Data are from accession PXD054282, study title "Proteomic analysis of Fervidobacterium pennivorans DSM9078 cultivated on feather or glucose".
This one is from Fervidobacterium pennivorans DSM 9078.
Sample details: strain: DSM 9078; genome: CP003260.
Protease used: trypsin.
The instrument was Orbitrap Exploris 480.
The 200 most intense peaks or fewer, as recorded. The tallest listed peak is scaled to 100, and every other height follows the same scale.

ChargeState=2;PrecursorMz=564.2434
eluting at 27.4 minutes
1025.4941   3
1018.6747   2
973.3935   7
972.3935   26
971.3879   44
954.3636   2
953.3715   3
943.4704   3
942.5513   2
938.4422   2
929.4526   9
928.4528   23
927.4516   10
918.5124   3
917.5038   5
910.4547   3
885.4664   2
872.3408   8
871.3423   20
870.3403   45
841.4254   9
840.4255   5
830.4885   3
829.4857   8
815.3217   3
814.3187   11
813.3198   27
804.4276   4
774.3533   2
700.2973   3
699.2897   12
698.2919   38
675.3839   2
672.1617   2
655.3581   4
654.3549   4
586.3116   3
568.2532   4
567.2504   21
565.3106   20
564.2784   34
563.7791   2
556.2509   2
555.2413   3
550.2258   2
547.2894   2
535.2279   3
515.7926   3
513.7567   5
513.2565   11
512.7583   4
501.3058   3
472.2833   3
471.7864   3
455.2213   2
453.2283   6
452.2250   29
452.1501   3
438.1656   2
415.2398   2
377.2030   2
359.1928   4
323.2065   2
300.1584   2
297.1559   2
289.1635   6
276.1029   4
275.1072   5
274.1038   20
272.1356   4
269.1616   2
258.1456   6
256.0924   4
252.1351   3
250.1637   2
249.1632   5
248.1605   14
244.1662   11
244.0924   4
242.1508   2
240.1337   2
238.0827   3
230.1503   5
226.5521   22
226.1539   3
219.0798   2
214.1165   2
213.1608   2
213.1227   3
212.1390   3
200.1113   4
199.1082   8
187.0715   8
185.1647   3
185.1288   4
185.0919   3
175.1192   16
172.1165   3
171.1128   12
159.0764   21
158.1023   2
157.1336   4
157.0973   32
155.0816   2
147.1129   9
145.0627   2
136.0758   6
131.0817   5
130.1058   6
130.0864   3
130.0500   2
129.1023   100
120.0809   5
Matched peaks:
175.1192	y1
289.1635	y2
452.2250	y3
567.2504	y4
698.2919	y5
813.3198	y6
870.3403	y7
971.3879	y8
157.0973	b2
258.1456	b3
953.3715	b9
272.1356	y2-NH3
550.2258	y4-NH3
240.1337	b3-H2O
297.1559	b4-H2O
129.1023	a2
230.1503	a3
555.2413	p-H2O^2
131.0817	internal TG-CO
159.0764	internal TG
256.0924	internal TGD-H2O
274.1038	internal TGD
136.0758	imm. Y
130.1058	a2+i
158.1023	b2+i
275.1072	internal TGD+i
453.2283	y3+i
568.2532	y4+i
699.2897	y5+i
700.2973	y5+2i
814.3187	y6+i
815.3217	y6+2i
871.3423	y7+i
872.3408	y7+2i
972.3935	y8+i
973.3935	y8+2i
First choice: GVTGDMDYNR (prob. 0.99)
Modifications: none; Molecular formula: C45H70N14O18S; Theoretical neutral mass: 1126.4713 Da; Share of listed intensity explained: 59%; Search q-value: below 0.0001; Residues whose order the peaks leave open: G1-V2